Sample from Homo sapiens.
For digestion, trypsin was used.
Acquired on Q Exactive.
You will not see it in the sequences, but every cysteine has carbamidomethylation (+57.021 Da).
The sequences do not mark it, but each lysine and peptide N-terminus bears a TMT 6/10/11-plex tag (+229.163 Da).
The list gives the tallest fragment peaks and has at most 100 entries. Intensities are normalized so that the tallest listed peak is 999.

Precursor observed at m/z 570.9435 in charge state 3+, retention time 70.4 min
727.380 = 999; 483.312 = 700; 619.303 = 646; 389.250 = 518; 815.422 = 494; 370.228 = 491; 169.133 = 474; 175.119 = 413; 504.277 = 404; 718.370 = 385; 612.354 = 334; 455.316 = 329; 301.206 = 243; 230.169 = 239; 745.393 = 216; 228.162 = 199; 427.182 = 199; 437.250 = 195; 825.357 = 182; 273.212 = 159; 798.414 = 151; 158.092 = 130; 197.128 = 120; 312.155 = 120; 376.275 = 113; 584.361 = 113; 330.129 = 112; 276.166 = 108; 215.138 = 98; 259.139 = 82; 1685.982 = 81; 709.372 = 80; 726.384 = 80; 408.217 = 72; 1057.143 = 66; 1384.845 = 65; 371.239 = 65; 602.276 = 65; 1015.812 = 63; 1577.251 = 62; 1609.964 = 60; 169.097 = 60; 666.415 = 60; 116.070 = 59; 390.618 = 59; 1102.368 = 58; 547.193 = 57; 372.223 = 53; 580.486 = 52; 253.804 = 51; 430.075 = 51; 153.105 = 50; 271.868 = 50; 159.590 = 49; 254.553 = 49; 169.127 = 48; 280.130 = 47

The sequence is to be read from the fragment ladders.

The precursor sits at m/z 570.9435 with charge 3+, so the neutral mass is 1709.809 Da.

The y ladder begins at 19.018 (water plus a proton) and is read from the C-terminus:
y1 175.119: +156.101 = R
y2 276.166: +101.047 = T
y3 389.250: +113.084 = L/I
y4 504.277: +115.027 = D
y5 619.303: +115.026 = D
y6 718.370: +99.067 = V
y7 815.422: +97.052 = P
Delta (MH+ - last y): 895.39 = a gap of unknown composition

b series from the N-terminal end, starting value H+ (1.007):
b1 301.206: +300.199 = A with the terminal +229.16
b? 825.357: +524.151 = a gap of unknown composition

Across the two ladders, b 825.357 to the complement of y 815.422: 71.04 = A

So far the sequence reads A(524.151 Da)APVDDLTR, with masses in place of the unread parts. Leu and Ile weigh the same, so both are written L.

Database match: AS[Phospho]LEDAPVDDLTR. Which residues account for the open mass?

- S[Phospho]LED: calculated 524.152, observed 524.151
Peptide mass: 1709.808 Da (calculated).

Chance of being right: 99%
Peaks accounted for: y_1 = 175.119, y_2 = 276.166, y_3 = 389.250, y_4 = 504.277, y_5 = 619.303, y_6 = 718.370, y_7 = 815.422, y_7 2+ = 408.217, b_1 = 301.206, b_5 = 825.357, y_1-NH3 = 158.092, y_2-NH3 = 259.139, y_3-H2O = 371.239, y_3-NH3 = 372.223, y_5-NH3 = 602.276, b_2-H3PO4 = 370.228, b_3-H3PO4 = 483.312, b_4-H3PO4 = 612.354, b_5-H3PO4 = 727.380, b_6-H3PO4 = 798.414, a_1 = 273.212, internal-AP = 169.097, internal-PV-CO = 169.133, internal-PV = 197.128, internal-LT = 215.138, internal-PVD = 312.155, internal-VDD = 330.129, internal-PVDD = 427.182, cleaved tag = 230.169